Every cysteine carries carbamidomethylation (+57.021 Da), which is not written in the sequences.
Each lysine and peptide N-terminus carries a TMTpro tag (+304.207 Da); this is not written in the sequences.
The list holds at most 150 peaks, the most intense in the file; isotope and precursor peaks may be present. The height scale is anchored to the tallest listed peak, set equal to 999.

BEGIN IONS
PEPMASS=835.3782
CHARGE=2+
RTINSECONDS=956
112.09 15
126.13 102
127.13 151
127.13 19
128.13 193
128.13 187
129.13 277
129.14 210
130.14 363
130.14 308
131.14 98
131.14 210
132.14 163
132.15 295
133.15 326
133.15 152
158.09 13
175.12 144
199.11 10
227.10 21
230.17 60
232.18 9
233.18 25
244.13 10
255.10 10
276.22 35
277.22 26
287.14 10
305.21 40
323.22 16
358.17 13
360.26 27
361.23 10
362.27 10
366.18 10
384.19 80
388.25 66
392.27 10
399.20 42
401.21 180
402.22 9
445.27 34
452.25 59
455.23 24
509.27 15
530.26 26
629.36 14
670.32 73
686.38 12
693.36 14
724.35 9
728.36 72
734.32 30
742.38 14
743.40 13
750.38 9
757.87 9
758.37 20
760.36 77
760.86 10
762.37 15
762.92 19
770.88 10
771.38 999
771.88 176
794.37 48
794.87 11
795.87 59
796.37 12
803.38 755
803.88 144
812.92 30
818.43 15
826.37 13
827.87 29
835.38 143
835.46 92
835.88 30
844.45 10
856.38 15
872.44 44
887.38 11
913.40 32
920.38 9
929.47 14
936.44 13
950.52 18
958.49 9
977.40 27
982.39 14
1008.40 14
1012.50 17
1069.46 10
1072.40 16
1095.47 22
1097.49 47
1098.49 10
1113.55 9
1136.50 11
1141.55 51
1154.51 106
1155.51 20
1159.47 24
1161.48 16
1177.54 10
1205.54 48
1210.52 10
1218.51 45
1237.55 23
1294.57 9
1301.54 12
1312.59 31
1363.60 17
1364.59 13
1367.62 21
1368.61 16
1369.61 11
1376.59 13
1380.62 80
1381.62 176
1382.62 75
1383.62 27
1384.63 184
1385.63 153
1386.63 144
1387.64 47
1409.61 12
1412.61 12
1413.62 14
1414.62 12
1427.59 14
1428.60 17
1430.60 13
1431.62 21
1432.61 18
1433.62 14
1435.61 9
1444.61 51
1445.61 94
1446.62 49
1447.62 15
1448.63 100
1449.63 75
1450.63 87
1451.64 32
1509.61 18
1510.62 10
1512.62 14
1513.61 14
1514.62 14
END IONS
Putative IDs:
#1 M(+15.99)GPSGGEGM(+15.99)EPER (0.90)
PTMs: oxidation on M1 and oxidation on M9 | Formula: C60[13C]7H109N17[15N]2O26S2 | Precursor error: +0.6 ppm | Share of listed intensity explained: 56% | Bond coverage: 8 of 12 | Source protein: LIM and SH3 domain protein 1 (LASP1, Q14847) | Stretches of unproven order: P3-S4, G6-E7, G8-M9, P11-E12
Peaks accounted for: y(1) = 175.12, y(3) = 401.21, y(4) = 530.26, y(6) = 734.32, y(8) = 920.38, y(9) = 977.40, y(11) = 1161.48, y(12) = 1218.51, b(1) = 452.25, b(2) = 509.27, b(4) = 693.36, b(5) = 750.38, b(7) = 936.44, y(1)-NH3 = 158.09, y(2)-NH3 = 287.14, y(3)-NH3 = 384.19, y(6)-CH4SO = 670.32, y(8)-CH4SO = 856.38, y(9)-CH4SO = 913.40, y(11)-CH4SO = 1097.49, y(12)-CH4SO = 1154.51, b(2)-CH4SO = 445.27, b(4)-CH4SO = 629.36, b(5)-CH4SO = 686.38, b(6)-CH4SO = 743.40, b(7)-CH4SO = 872.44, b(8)-CH4SO = 929.47, b(10)-CH4SO = 1205.54, precursor-CH4SO^2 = 803.38, precursor-H2O^2 = 826.37, precursor^2 = 835.38, imm. R-NH3 = 112.09, tag ion = 305.21, reporter ion = 126.13, reporter ion = 127.13, reporter ion = 127.13, reporter ion = 128.13, reporter ion = 128.13, reporter ion = 129.13, reporter ion = 129.14, reporter ion = 130.14, reporter ion = 130.14, reporter ion = 131.14, reporter ion = 131.14, reporter ion = 132.14, reporter ion = 132.15, reporter ion = 133.15, reporter ion = 133.15, y(3) isotope = 402.22, precursor-CH4SO^2 isotope = 803.88, precursor^2 isotope = 835.88, y(11)-CH4SO isotope = 1098.49, y(12)-CH4SO isotope = 1155.51

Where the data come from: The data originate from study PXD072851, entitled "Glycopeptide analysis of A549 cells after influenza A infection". Experimental condition: organism: Homo sapiens; influenza A virus; strain: A549; material: cells; fraction: F13. Digested with trypsin. Fragmented using HCD.